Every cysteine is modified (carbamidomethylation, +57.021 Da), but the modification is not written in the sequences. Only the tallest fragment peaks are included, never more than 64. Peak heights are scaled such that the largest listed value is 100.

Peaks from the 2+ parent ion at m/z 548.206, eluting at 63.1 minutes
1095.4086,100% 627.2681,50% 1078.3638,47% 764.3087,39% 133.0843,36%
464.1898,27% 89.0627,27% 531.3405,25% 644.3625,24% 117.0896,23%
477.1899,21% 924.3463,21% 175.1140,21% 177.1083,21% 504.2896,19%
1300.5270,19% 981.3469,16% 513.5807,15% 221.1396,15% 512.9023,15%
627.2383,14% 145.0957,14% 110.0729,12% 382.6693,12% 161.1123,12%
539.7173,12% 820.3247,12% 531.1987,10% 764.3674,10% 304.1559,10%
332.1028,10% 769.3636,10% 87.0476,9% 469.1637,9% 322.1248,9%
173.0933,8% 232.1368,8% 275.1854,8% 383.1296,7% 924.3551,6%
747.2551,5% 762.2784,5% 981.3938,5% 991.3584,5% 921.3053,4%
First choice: NGCHYCER (99%)
Intensity explained: 31%
Backbone bonds with an ion: 7 of 7
Measured neutral mass: 1094.397 Da
Residues whose order the peaks leave open: none
Ion assignments: 110.0729 [imm(H)]; 304.1559 [y2]; 332.1028 [b3]; 464.1898 [y3]; 469.1637 [b4]; 764.3087 [y5]; 921.3053 [b7]; 924.3463 [y6]; 981.3469 [y7]; 1095.4086 [p]

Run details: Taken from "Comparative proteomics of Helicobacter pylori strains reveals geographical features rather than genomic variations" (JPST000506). Conditions of this sample: organism: Helicobacter pylori. Protein digestion was performed with trypsin.